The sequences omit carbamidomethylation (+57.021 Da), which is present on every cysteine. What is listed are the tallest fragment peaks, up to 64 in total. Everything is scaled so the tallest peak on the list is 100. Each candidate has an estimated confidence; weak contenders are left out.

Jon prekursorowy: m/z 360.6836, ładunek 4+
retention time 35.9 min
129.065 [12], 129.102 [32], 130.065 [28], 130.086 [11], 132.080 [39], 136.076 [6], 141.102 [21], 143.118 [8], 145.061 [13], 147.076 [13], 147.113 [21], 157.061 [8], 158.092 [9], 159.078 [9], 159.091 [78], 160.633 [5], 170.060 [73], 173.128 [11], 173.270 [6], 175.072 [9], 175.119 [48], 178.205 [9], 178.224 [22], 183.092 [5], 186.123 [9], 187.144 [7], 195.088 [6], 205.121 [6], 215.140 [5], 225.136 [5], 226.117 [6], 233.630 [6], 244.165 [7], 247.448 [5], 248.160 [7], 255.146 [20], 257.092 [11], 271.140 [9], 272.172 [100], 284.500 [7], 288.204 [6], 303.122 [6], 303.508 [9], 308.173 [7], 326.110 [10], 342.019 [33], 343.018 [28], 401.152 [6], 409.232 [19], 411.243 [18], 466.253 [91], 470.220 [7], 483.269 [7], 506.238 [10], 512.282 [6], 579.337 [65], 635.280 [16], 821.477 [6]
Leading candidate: WSSGGSGK(+114.04)LGHPR (secure)
Elemental formula: C61H94N22O19; Protein's organism: Homo sapiens; Measured neutral mass: 1438.705 Da; Stretches of unproven order: W1-G5, S6-G7
Assignments: int SG = 145.061, int SS-CO = 147.076, int SS-H2O = 157.061, y1-NH3 = 158.092, Imm-W = 159.091, int SS = 175.072, y1 = 175.119, int GH = 195.088, y3 2+ = 205.121, y4 2+ = 233.630, y2-NH3 = 255.146, y2 = 272.172, int LGH = 308.173, y3 = 409.232, y6 2+ = 411.243, y4 = 466.253, y8 2+ = 483.269, y5 = 579.337, y6 = 821.477

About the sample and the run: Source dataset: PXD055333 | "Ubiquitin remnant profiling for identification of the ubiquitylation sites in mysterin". Organism(s): Homo sapiens. Protease used: trypsin. Spectra were acquired by HCD fragmentation; the instrument was Orbitrap Fusion Lumos.